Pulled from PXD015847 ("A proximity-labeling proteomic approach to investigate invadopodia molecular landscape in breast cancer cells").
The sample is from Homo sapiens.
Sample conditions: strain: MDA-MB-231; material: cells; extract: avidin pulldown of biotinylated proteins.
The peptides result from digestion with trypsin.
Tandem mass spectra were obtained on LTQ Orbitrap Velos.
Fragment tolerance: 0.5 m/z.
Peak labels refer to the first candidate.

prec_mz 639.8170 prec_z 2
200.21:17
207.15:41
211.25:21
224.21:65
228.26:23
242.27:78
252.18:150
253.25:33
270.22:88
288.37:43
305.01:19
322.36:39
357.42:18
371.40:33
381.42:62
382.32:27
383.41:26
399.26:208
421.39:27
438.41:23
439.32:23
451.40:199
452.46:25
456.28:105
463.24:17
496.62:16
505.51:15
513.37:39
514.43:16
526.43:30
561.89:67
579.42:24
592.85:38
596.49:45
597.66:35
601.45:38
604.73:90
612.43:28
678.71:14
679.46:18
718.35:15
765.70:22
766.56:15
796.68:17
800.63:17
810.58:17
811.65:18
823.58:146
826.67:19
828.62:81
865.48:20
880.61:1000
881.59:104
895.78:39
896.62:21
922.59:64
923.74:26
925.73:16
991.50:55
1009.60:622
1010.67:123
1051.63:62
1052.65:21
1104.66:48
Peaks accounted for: 288.37 (y(2) +IR), 451.40 (y(3) +Y), 823.58 (y(5) +WW), 880.61 (y(6) +G), 1009.60 (y(7) +E), 561.89 (y(8)^2+ +L), 270.22 (b(2) +[Acetyl]-NL), 399.26 (b(3) +E), 456.28 (b(4) +G), 828.62 (b(6) +WW), 991.50 (b(7) +Y), 252.18 (b(2)-18), 381.42 (b(3)-18), 438.41 (b(4)-18), 242.27 (a(2)), 371.40 (a(3)), 452.46 (y(3) 13C), 881.59 (y(6) 13C), 1010.67 (y(7) 13C)
Best match: [Acetyl]-NLEGWWYIR (prob. 0.80)
Observed mass: 1277.619 Da